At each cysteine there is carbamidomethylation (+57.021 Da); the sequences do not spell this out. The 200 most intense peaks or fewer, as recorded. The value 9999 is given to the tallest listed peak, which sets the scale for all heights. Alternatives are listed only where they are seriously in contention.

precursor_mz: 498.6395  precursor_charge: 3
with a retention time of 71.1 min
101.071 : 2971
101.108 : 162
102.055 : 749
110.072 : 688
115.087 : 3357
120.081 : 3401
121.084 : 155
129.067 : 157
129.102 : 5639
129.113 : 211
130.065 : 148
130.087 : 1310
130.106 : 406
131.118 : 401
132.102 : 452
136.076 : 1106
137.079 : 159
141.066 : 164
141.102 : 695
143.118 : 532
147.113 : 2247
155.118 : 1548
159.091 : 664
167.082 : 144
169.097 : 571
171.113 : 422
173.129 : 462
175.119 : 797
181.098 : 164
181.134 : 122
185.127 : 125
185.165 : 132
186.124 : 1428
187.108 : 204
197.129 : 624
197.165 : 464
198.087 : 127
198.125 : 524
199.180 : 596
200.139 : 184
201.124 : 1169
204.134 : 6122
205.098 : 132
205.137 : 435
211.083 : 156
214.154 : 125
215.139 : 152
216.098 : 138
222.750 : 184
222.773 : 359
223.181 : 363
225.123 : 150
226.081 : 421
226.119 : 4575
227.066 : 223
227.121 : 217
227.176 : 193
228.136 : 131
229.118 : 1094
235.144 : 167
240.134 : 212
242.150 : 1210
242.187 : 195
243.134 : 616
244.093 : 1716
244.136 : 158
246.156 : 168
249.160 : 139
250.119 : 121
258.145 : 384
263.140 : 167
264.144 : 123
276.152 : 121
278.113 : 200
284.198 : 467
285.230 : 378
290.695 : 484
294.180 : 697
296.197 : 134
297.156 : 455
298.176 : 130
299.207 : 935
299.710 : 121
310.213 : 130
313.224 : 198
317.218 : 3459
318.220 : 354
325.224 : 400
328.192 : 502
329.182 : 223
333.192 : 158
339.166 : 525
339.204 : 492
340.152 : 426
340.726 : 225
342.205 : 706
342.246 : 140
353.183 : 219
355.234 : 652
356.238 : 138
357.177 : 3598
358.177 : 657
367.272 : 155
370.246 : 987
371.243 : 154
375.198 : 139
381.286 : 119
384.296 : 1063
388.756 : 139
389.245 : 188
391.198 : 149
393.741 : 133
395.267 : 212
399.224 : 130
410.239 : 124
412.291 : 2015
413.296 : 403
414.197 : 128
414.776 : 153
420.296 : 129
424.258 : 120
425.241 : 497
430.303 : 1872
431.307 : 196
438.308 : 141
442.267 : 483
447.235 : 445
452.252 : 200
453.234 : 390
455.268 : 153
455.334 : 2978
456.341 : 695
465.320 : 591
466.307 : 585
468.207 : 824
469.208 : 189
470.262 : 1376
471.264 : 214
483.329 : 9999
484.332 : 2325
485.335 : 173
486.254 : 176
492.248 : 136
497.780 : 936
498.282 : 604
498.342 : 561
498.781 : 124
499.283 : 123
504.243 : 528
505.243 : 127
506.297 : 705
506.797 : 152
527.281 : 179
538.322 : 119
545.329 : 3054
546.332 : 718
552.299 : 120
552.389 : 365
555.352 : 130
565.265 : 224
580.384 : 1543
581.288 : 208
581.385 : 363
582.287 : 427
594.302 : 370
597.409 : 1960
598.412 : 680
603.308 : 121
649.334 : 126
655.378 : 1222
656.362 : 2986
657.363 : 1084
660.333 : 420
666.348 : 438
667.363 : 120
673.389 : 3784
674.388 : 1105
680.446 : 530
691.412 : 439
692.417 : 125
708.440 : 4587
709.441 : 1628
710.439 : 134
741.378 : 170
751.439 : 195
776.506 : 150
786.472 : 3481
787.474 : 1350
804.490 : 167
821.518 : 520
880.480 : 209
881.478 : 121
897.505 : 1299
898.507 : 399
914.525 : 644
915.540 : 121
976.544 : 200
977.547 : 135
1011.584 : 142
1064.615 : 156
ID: KLGIAPQIQDLLGK - 0.99
Modifications: none
Monoisotopic mass: 1492.8977 Da
Precursor error: -0.7 ppm
Share of listed intensity explained: 72%
Bond coverage: 12 of 13
Measured neutral mass: 1492.897 Da
Stretches of unproven order: K1-L2
Assignments:
- 483.329: b5
- 204.134: y2
- 129.102: y1-H2O
- 708.440: b7
- 226.119: PQ internal
- 673.389: y6
- 357.177: IQD internal
- 786.472: y7
- 317.218: y3
- 545.329: y5
- 656.362: y6-NH3
- 455.334: a5
- 101.071: Imm-Q
- 484.332: b5 13C
- 147.113: y1
- 412.291: b4
- 430.303: y4
- 244.093: QD internal
- 709.441: b7 13C
- 580.384: b6
- 186.124: y2-H2O
- 470.262: IQDL internal
- 787.474: y7 13C
- 130.087: y1-NH3
- 897.505: y8-NH3
- 655.378: y6-H2O
- 242.150: QI internal
- 201.124: DL-CO internal
- 674.388: y6 13C
- 229.118: DL internal
- 657.363: y6-NH3 13C
- 384.296: a4
- 299.207: b3
- 546.332: y5 13C
- 342.205: DLL internal
- 506.297: y9^2+
- 141.102: b3-H2O^2+
- 456.341: a5 13C
- 358.177: IQD internal 13C
- 355.234: LGIA internal
- 914.525: y8
- 199.180: LL-CO internal
- 465.320: b5-H2O
- 466.307: b5-NH3
- 169.097: AP internal
- 143.118: LG-CO internal
- 680.446: a7
- 198.125: PQ-CO internal
- 821.518: b8
- 328.192: y6-H2O^2+
- 339.204: PQI internal
- 290.695: b6^2+
- 284.198: LGI internal
- 297.156: APQ internal
- 691.412: b7-NH3
- 205.137: y2 13C
- 582.287: PQIQD internal
- 171.113: LG internal
- 413.296: b4 13C
- 898.507: y8-NH3 13C
- 552.389: a6
- 581.385: b6 13C
- 318.220: y3 13C
- 227.121: PQ internal 13C
- 471.264: IQDL internal 13C
- 395.267: b4-NH3
- 187.108: y2-NH3
- 431.307: y4 13C
- 242.187: b2
- 227.176: LL internal
- 485.335: b5 13C2
- 101.108: a1
- 1064.615: b10
- 506.797: y9^2+ 13C
- 1011.584: y9
- 356.238: LGIA internal 13C
- 216.098: QD-CO internal
- 710.439: b7 13C2
- 393.741: y7^2+
- 399.224: DLLG internal
- 185.127: IA internal
- 214.154: QI-CO internal
- 692.417: b7-NH3 13C
- 410.239: IAPQ internal

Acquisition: Sample origin: Homo sapiens. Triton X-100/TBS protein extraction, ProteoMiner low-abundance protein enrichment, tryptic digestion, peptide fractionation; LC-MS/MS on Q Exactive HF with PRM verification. Recorded for this sample: material: liver tissue; method: LC-MS/MS, Q Exactive HF. Fragmentation used: HCD.